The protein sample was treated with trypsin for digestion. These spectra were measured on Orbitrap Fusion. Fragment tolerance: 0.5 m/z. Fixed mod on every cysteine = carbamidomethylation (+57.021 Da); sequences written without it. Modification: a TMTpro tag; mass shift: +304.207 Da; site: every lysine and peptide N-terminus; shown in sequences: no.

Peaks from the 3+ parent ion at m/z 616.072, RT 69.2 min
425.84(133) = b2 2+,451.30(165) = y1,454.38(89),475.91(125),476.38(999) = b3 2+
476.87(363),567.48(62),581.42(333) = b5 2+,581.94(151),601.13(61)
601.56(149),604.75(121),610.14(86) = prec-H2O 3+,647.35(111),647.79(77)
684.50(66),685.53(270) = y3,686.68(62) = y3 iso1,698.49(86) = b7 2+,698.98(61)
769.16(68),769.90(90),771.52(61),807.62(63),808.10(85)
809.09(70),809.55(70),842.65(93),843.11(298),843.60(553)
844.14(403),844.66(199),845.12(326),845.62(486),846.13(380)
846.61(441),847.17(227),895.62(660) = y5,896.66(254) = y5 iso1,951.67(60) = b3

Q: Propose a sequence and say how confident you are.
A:
#1 KLTPLAYK (85%)